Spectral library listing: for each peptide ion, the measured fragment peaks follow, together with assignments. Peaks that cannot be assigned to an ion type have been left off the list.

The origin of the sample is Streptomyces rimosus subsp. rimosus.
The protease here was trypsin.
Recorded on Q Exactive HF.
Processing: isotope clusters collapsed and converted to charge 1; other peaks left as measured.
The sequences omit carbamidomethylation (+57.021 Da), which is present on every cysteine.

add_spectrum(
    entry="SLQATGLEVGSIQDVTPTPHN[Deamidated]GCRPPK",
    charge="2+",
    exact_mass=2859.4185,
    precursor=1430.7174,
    mz_values=np.array([329.18, 341.22, 374.16, 540.28, 558.29, 653.36, 671.38, 714.37, 782.41, 800.42, 829.40, 881.48, 899.48, 1063.51, 1243.60, 1261.61, 1362.67, 1461.74, 1576.76, 1687.79, 1704.82, 1961.96, 2032.05, 2061.04, 2147.07]),
    intensity_values=np.array([7, 7, 4, 7, 4, 7, 7, 100, 12, 11, 40, 6, 9, 33, 4, 48, 29, 15, 12, 4, 13, 30, 14, 8, 38]),
    ion=["b(3)", "y(3)", "GCR internal", "b(6)-18", "b(6)", "b(7)-18", "b(7)", "y(6)", "b(8)-18", "b(8)", "y(7)", "b(9)-18", "b(9)", "y(9)", "y(11)-18", "y(11)", "y(12)", "y(13)", "y(14)", "y(15)-17", "y(15)", "y(18)", "b(20)", "y(19)", "b(21)"]
)
Match confidence: 98%